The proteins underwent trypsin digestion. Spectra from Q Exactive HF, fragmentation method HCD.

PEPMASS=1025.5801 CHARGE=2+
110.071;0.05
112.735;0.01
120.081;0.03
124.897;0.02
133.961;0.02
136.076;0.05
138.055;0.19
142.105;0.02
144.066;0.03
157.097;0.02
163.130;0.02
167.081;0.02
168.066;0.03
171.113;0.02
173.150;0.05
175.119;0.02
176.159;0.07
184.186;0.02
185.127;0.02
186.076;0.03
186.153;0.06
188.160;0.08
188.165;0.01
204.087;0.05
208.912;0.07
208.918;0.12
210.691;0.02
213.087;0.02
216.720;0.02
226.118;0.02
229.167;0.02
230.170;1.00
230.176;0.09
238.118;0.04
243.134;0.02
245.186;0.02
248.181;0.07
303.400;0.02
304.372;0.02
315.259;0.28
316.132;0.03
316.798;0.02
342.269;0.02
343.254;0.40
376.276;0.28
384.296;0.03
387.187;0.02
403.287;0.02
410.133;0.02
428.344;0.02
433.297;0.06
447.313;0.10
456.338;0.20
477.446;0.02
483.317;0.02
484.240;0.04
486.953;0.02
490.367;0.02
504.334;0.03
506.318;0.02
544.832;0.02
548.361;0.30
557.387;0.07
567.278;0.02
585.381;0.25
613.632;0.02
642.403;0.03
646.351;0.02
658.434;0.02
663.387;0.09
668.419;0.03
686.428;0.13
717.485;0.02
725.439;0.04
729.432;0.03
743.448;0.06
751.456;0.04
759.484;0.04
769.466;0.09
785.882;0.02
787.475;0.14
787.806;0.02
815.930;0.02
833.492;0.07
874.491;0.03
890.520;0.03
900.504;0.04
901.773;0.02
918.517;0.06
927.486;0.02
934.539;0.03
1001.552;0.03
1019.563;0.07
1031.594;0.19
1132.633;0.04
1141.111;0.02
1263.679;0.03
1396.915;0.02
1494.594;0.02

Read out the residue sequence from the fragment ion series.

Precursor at m/z 1025.5801 and 2+, hence neutral mass 2049.146 Da.

For the y series, read from the C-terminus and start from water plus a proton (19.018):
y1 376.276: +357.258 = K(+229.16)
y2 447.313: +71.037 = A
y3 548.361: +101.048 = T
y4 663.387: +115.026 = D
y6 833.492: +170.105 = a mass that would fit A + V, or G + L/I
y7 934.539: +101.047 = T
y8 1031.594: +97.055 = P
y9 1132.633: +101.039 = T
y10 1263.679: +131.046 = M
Last y -> MH+ (whole peptide): 786.47 = residues left unassigned

b ladder as read from the N-terminus, with a proton (1.007) as the base:
b1 343.254: +342.247 = L/I with the terminal +229.16
b2 456.338: +113.084 = L/I
b3 585.381: +129.043 = E
b4 686.428: +101.047 = T
b5 787.475: +101.047 = T
b6 918.517: +131.042 = M
b7 1019.563: +101.046 = T

What the steps support is [TMT6plex]-LLETTMTPT{170.105}DTAK[TMT6plex]; they leave the rest open. Each L may be isoleucine.

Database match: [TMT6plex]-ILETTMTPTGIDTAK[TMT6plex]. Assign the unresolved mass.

GI accounts for the 170.105 gap (calc. 170.106).
The whole peptide comes to 2049.143 Da, against 2049.146 measured.

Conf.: almost certain
Ions assigned: internal GI at 171.113, tag ion at 230.170, internal LE at 243.134, a1 at 315.259, b1 at 343.254, y1 at 376.276, internal TGID at 387.187, a2 at 428.344, y2 at 447.313, b2 at 456.338, internal PTGID at 484.240, y3 at 548.361, a3 at 557.387, b3 at 585.381, a4 at 658.434, y4 at 663.387, b4-H2O at 668.419, b4 at 686.428, a5 at 759.484, b5-H2O at 769.466, b5 at 787.475, y6 at 833.492, a6 at 890.520, b6-H2O at 900.504, b6 at 918.517, y7 at 934.539, b7-H2O at 1001.552, b7 at 1019.563, y8 at 1031.594, y9 at 1132.633, y10 at 1263.679